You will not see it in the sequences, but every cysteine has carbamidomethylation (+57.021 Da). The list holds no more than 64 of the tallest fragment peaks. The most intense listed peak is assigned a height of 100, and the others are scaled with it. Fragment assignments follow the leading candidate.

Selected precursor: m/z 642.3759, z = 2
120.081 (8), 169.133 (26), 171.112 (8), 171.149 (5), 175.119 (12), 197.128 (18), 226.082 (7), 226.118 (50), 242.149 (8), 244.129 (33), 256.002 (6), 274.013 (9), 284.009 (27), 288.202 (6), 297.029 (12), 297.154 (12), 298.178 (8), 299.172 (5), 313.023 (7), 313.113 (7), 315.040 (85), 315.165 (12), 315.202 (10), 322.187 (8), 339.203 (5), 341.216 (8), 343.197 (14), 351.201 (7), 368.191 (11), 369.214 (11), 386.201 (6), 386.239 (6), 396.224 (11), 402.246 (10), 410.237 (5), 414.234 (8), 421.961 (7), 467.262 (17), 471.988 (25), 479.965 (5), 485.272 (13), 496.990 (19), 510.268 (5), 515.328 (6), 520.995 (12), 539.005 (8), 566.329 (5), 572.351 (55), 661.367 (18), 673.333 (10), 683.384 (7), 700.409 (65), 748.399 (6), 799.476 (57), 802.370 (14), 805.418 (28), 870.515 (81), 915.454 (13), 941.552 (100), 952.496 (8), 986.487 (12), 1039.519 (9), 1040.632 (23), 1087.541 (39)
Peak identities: 175.12 [y1] | 288.20 [y2] | 402.25 [y3] | 515.33 [y4] | 572.35 [y5] | 700.41 [y6] | 799.48 [y7] | 870.52 [y8] | 941.55 [y9] | 244.13 [b3] | 343.20 [b4] | 414.23 [b5] | 485.27 [b6] | 683.38 [y6-NH3] | 226.12 [b3-H2O] | 396.22 [b5-H2O] | 467.26 [b6-H2O] | 566.33 [b7-H2O] | 315.20 [a4] | 386.24 [a5] | 171.11 [VA internal] | 242.15 [VAA internal] | 299.17 [AVQ internal] | 341.22 [LNL internal]
Sequence: GSVVAAVQGLNLR [secure, 99%]
Chemical formula: C55H98N18O17; Intensity explained: 51%; Bond coverage: 10 of 12; Protein: G1/S-specific cyclin-D1 (CCND1, P24385); Neutral mass: 1282.737 Da; Residues the ladder does not order: G1-V3

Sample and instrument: The material is from Homo sapiens. Spectra were acquired by HCD fragmentation.